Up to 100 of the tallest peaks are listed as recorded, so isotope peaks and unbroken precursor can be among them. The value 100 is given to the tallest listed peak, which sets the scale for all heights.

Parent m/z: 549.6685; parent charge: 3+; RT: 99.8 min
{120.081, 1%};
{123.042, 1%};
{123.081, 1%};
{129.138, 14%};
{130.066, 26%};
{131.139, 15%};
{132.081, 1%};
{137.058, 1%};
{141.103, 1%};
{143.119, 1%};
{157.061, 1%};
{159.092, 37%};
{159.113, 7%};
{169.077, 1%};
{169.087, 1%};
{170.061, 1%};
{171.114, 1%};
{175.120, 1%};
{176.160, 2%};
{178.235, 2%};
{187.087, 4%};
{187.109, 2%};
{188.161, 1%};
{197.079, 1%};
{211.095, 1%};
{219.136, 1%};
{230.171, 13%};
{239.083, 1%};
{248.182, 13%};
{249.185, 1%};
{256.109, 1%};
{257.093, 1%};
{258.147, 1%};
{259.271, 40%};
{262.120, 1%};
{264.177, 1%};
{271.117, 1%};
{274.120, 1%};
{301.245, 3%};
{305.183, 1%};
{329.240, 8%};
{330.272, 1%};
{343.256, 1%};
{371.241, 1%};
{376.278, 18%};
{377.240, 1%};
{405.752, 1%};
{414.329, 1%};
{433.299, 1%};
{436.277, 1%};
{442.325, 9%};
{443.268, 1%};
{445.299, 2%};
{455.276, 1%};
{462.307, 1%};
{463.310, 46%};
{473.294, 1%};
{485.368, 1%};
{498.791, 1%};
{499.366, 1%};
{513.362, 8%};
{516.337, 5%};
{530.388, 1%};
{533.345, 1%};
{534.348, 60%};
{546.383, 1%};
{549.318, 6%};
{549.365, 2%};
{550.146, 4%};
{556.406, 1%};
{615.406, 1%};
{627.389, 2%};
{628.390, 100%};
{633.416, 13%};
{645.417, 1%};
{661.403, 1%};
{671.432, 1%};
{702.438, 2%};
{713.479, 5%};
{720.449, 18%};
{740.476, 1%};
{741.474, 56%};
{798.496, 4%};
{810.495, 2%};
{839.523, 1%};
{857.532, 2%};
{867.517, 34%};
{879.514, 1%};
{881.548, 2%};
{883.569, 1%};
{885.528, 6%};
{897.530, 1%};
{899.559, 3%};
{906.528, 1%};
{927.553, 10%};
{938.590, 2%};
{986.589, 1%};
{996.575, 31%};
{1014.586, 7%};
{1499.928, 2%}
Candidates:
1) [TMT6plex]-VLADLWSVASK[TMT6plex] (99%)
Mass error: +1.7 ppm; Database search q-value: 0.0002; Source protein: Uncharacterized protein YmfJ (ymfJ, O31768); Residues: 55-65; Neutral mass: 1645.984 Da; Stretches of unproven order: none
Peak assignments: {"376.278": "y1", "463.310": "y2", "534.348": "y3", "633.416": "y4", "720.449": "y5", "906.528": "y6", "329.240": "b1", "442.325": "b2", "513.362": "b3", "628.390": "b4", "741.474": "b5", "927.553": "b6", "1014.586": "b7", "445.299": "y2-H2O", "516.337": "y3-H2O", "615.406": "y4-H2O", "702.438": "y5-H2O", "996.575": "b7-H2O", "301.245": "a1", "414.329": "a2", "485.368": "a3", "713.479": "a5", "899.559": "a6", "986.589": "a7", "143.119": "int VA-CO", "159.113": "int SV-CO", "171.114": "int VA", "187.109": "int SV", "256.109": "int WS-H2O", "258.147": "int SVA", "274.120": "int WS", "159.092": "imm. W", "230.171": "whole tag", "129.138": "reporter", "131.139": "reporter"}

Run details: Biological source: Bacillus subtilis PY79. Sample details: strain: PY79; material: mature spores; extract: high pH reversed-phase peptide fraction; fraction: 8. Proteolysis was carried out with trypsin. Instrument: Orbitrap Fusion.